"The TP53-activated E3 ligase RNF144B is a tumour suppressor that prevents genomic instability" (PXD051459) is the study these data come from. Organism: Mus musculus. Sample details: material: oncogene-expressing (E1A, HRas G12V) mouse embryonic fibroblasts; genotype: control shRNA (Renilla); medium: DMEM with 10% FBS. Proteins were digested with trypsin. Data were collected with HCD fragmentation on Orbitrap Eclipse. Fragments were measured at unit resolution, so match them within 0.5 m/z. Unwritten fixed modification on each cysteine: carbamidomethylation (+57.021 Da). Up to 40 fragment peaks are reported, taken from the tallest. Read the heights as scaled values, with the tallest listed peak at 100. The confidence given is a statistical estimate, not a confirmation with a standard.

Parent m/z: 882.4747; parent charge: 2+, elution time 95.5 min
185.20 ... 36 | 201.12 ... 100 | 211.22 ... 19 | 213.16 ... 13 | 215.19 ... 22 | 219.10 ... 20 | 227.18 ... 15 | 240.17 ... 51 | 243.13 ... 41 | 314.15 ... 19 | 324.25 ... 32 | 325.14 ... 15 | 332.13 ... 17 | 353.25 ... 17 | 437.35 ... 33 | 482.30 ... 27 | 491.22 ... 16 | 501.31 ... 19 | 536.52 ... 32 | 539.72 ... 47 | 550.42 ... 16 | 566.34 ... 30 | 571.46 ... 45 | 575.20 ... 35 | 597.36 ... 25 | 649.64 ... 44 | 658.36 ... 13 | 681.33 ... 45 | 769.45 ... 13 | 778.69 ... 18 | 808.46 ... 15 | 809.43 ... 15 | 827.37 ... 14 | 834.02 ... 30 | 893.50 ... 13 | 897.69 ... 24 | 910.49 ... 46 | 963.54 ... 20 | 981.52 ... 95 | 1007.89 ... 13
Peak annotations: 219.10 [y2], 332.13 [y3], 571.46 [y6], 213.16 [b2], 536.52 [b5], 649.64 [b6], 778.69 [b7], 893.50 [b8], 1007.89 [b10], 185.20 [a2]
Sequence: LVPLLLEDGGDAPAALEA (confidence 99%)
Mods: none
Chemical formula: C79H130N18O27
Intensity explained: 22%
Bonds covered: 9 of 17
Neutral mass: 1762.935 Da
Order not shown by the fragments: L1-V2, P3-L5, D11-A12, P13-A15, E17-A18